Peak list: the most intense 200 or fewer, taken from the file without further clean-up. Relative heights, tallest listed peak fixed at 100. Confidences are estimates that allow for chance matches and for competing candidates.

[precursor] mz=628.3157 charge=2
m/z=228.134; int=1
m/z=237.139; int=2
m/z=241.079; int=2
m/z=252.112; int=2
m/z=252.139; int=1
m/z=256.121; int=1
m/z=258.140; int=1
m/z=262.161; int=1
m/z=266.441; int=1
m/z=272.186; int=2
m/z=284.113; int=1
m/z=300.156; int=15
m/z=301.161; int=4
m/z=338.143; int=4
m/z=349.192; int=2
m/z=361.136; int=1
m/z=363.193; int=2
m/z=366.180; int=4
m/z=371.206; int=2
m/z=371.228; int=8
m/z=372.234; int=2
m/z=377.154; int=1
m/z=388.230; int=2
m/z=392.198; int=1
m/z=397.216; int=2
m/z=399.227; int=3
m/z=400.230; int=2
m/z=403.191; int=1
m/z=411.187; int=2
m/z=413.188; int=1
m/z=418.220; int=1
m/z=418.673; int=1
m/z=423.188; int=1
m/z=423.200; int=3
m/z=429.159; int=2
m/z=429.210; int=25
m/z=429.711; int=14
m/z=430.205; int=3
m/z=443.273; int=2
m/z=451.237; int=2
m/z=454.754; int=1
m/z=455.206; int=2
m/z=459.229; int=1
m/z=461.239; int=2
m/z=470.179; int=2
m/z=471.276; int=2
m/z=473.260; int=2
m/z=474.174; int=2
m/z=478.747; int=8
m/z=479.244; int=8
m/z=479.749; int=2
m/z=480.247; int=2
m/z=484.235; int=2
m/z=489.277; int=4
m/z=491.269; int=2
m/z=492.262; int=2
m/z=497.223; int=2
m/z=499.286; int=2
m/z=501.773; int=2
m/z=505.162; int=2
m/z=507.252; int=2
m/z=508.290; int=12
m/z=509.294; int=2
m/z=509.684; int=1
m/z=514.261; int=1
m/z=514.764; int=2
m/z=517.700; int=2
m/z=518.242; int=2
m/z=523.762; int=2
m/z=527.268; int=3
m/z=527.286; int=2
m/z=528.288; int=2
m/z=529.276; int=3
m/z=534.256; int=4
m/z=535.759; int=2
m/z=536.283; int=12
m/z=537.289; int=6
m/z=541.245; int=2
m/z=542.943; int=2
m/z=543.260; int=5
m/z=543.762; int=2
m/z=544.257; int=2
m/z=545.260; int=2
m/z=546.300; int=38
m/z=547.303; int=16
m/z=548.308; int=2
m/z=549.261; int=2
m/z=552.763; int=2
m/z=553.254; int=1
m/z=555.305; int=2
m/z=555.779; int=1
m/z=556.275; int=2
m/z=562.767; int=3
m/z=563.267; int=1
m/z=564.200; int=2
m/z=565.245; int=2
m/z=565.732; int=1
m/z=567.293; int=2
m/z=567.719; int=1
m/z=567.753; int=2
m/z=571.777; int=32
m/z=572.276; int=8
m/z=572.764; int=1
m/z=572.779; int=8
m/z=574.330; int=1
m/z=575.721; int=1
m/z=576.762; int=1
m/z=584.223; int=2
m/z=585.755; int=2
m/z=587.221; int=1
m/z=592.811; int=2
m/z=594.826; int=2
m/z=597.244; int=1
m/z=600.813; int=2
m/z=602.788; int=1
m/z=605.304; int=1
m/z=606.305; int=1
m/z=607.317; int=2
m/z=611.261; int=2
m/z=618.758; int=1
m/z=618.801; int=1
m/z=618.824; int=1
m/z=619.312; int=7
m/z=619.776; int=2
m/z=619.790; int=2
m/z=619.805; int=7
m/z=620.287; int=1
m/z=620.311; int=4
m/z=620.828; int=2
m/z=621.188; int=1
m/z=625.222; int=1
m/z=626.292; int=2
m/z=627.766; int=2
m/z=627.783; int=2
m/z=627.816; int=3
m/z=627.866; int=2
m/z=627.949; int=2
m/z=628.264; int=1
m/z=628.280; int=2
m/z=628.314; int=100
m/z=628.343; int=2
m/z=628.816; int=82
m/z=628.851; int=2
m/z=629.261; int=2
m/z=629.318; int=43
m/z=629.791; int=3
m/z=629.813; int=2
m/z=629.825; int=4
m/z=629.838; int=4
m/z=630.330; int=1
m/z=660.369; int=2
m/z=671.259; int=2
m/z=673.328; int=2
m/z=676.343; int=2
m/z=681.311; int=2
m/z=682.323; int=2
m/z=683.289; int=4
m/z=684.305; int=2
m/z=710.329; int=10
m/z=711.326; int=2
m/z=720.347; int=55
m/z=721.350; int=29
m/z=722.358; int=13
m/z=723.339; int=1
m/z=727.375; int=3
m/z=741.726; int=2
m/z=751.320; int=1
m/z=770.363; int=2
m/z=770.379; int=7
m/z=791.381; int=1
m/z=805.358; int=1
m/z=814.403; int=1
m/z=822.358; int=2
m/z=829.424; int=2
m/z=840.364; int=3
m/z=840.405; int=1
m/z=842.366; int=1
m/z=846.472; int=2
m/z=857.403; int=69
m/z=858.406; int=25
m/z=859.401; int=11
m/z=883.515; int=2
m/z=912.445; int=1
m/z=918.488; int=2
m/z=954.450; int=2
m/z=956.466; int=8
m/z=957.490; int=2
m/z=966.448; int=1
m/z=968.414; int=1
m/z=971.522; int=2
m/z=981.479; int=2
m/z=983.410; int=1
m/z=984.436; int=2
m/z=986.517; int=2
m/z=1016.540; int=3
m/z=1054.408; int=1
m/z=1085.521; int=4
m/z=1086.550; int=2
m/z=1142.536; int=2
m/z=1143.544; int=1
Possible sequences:
1. LGEVHC[+71.0371]GTNVR	confident
Chemical formula: C51H86N18O17S
Calculated monoisotopic mass: 1254.6139 Da
Matched intensity: 73%
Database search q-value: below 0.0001
Species: Homo sapiens
Precursor neutral mass: 1254.617 Da
Residues whose order the peaks leave open: N9-R11
Peak identities:
- parent^2, 628.314
- parent^2+i, 628.816
- y7, 857.403
- y6, 720.347
- parent^2+2i, 629.318
- y5, 546.300
- y10^2, 571.777
- y6+i, 721.350
- y7+i, 858.406
- y7^2, 429.210
- y5+i, 547.303
- b3, 300.156
- y7^2+i, 429.711
- y6+2i, 722.358
- b5, 536.283
- a5, 508.290
- b6, 710.329
- a4, 371.228
- y8, 956.466
- y8^2, 478.747
- y10^2+i, 572.276
- y8^2+i, 479.244
- y10^2+2i, 572.779
- parent-NH3^2, 619.805
- parent-H2O^2, 619.312
- b5+i, 537.289
- y9^2, 543.260
- y9-H2O^2, 534.256
- y4, 489.277
- int. EVH, 366.180
- parent-NH3^2+i, 620.311
- parent^2+3i, 629.825
- y9, 1085.521
- b3+i, 301.161
- y7-NH3, 840.364
- int. GEVH, 423.200
- b4, 399.227
- y5-NH3, 529.276
- y10-H2O^2, 562.767
- y3-NH3, 371.206
- y9^2+i, 543.762
- y3, 388.230
- b6+i, 711.326
- a4+i, 372.234
- y5+2i, 548.308
- y10, 1142.536
- int. HC[+71.0371]GT, 470.179
- y8^2+2i, 479.749
- y5-H2O, 528.288
- y8^2+3i, 480.247
- y4-H2O, 471.276
- a5+i, 509.294
- y10-H2O^2+i, 563.267
- y10+i, 1143.544

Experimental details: Species sampled: Homo sapiens. Conditions of this sample: material: cerebral cortex; clinical group: chronic traumatic encephalopathy; extract: sarkosyl-insoluble fraction. The digest was prepared with trypsin. The spectra were recorded on timsTOF Pro.